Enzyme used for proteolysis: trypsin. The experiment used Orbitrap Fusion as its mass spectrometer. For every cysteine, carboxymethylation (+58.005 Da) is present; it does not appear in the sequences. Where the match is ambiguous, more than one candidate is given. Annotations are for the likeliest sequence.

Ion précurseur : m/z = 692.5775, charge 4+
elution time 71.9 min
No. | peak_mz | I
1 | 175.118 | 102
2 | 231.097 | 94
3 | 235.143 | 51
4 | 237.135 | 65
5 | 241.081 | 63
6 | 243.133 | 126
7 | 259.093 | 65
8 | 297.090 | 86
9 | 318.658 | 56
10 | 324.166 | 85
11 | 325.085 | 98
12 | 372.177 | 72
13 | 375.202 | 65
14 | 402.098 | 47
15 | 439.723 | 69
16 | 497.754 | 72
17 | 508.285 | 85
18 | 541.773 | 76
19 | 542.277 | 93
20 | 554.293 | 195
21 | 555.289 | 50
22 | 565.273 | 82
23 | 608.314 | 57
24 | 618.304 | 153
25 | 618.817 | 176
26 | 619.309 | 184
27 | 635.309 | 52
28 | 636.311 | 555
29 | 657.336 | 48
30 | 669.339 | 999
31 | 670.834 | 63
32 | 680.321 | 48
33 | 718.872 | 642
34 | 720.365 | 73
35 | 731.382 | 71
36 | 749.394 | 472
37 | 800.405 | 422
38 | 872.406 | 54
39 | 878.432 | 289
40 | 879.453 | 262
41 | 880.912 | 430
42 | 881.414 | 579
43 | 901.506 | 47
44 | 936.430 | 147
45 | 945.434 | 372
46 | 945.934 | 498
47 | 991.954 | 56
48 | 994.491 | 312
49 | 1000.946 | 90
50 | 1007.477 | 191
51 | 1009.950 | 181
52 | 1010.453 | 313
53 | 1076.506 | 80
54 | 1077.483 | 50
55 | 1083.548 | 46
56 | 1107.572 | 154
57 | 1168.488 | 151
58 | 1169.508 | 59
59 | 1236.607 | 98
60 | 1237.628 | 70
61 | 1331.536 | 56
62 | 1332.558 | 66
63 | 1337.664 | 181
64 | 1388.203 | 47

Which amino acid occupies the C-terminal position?
R, arginine.

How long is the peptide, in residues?
24 amino acid residues.

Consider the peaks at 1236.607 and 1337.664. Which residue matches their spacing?
The gap amounts to 101.057; the matching residue is threonine (T) at residue mass 101.048.

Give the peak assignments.
175.118 y1+ | 508.285 y4+ | 994.491 y8+ | 497.754 y8++ | 1107.572 y9+ | 554.293 y9++ | 1236.607 y10+ | 618.817 y10++ | 1337.664 y11+ | 669.339 y11++ | 718.872 y12++ | 800.405 y13++ | 880.912 y14++ | 945.434 y15++ | 1009.950 y16++ | 237.135 b2+ | 324.166 b3+ | 565.273 b6+ | 636.311 b7+ | 318.658 b7++ | 749.394 b8+ | 375.202 b8++ | 878.432 b9+ | 439.723 b9++ | 1007.477 b10+ | 1168.488 b11+ | 1331.536 b12+ | 872.406 y14-NH3++ | 936.430 y15-H2O++ | 1000.946 y16-H2O++ | 618.304 b7-H2O+ | 731.382 b8-H2O+ | 608.314 a7+ | 231.097 int TE | 241.081 int EE-H2O | 243.133 int LE | 259.093 int EE | 297.090 int CY-CO | 325.085 int CY | 372.177 int LEE | 881.414 y14++ 13C | 945.934 y15++ 13C | 1010.453 y16++ 13C

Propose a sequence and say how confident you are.
1. VHSPSGALEECYVTEIDQDKYAVR (0.99)